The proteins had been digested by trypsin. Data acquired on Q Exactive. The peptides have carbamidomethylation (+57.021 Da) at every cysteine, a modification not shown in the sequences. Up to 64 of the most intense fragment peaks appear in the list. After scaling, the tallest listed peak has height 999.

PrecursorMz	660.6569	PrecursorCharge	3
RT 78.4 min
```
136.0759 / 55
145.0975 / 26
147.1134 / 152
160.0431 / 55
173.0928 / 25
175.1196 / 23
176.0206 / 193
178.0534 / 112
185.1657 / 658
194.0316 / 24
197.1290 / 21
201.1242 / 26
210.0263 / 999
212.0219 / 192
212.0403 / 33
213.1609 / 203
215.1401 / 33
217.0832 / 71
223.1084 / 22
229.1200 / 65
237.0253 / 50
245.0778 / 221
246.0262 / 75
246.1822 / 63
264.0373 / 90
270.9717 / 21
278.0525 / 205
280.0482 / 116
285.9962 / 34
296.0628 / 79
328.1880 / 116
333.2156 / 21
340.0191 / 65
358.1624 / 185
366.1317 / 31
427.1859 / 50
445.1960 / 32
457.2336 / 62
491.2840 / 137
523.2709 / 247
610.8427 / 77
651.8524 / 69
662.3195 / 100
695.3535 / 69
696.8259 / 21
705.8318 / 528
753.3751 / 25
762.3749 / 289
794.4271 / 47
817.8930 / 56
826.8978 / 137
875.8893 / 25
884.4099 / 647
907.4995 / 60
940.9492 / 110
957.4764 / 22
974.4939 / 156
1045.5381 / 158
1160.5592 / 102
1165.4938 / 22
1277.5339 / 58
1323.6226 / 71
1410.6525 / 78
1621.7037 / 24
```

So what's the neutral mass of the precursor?
Result 1978.949 Da; calc: (m/z − 1.00728) × 3.

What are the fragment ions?
y1 (147.1134), y2 (246.1822), y3 (333.2156), y5 (491.2840), y9 (974.4939), y10 (1045.5381), y10^2+ (523.2709), y11 (1160.5592), y12 (1323.6226), y12^2+ (662.3195), y13 (1410.6525), y13^2+ (705.8318), y14^2+ (762.3749), y15^2+ (826.8978), y16^2+ (884.4099), y17^2+ (940.9492), b2 (213.1609), b3 (328.1880), b4 (457.2336), y9-17 (957.4764), y13-18^2+ (696.8259), y14-18^2+ (753.3751), y15-18^2+ (817.8930), y16-17^2+ (875.8893), a2 (185.1657), internal-IS (201.1242), internal-DE-28 (217.0832), internal-LD (229.1200), internal-DE (245.0778), internal-LDE (358.1624), internal-SYD (366.1317), internal-DEIS (445.1960), imm. Y (136.0759)

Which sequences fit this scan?
VLDEISYDAPDRN[+0.9840]GTSVK
Chance of being right: 0.98
Competing matches: -

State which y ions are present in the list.
y1, y2, y3, y5, y9, y10, y11, y12, y13, y14, y15, y16 and y17.

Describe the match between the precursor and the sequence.
The m/z should be 660.6567 in theory, so the error is +0.3 ppm.

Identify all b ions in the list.
b2, b3 and b4.